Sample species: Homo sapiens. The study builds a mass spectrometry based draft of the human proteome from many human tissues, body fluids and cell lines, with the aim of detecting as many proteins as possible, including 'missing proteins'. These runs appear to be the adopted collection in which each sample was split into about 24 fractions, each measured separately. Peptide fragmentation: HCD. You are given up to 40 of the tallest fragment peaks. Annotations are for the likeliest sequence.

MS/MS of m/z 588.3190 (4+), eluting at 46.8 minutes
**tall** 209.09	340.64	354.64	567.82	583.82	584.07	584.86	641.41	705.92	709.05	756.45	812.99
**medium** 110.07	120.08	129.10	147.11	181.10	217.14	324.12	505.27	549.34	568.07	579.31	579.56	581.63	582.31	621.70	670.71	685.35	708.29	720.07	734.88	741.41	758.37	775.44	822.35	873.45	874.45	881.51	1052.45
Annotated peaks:
m/z 505.27: y4+
m/z 549.34: y9++
m/z 584.86: y10++
m/z 641.41: y11++
m/z 705.92: y12++
m/z 756.45: y13++
m/z 812.99: y14++
m/z 881.51: y15++
m/z 621.70: y16+++
m/z 670.71: y17+++
m/z 709.05: y18+++
m/z 741.41: y19+++
m/z 209.09: b2-NH3+
m/z 324.12: b3-NH3+
m/z 708.29: b6-H2O+
m/z 354.64: b6-H2O++
m/z 822.35: b7-NH3+
m/z 1052.45: b9-NH3+
m/z 583.82: prec-H2O++++
m/z 584.07: prec-NH3++++
m/z 110.07: immonium H
Proposed peptide: QPDM[Oxidation]THLTELALRLPLQTRT (secure, 99%)
Theoretical neutral mass: 2349.2475 Da
Precursor error: -0.2 ppm
Intensity explained: 73%
Backbone bonds with an ion: 12 of 19
Source protein: VPS35 endosomal protein-sorting factor-like (VPS35L, Q7Z3J2)
Protein positions: 944-963
Taxon: Homo sapiens
Precursor neutral mass: 2349.247 Da
Order not fixed by the main ion series: L12-L16, Q17-T20